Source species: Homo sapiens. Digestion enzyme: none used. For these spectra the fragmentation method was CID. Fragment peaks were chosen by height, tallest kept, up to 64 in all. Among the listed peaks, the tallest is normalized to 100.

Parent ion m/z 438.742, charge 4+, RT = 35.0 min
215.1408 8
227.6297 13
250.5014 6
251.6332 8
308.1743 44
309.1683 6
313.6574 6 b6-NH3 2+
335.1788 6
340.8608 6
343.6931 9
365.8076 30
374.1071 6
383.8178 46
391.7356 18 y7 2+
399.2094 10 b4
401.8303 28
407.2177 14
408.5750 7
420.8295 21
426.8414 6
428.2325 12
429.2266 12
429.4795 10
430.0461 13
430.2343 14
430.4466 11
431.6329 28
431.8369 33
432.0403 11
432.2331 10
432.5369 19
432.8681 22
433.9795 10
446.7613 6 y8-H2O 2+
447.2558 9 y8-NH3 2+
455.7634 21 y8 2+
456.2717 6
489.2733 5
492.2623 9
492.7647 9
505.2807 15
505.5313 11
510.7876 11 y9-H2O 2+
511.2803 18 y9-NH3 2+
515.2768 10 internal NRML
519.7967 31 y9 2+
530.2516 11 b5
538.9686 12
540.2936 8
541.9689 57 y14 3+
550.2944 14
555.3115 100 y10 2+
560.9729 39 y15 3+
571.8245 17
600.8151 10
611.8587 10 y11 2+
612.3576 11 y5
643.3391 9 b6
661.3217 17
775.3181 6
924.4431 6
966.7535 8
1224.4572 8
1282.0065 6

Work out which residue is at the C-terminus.
Histidine, symbol H.

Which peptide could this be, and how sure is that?
AGNRMLAQQAVKRTAH
Assignment confidence: 99%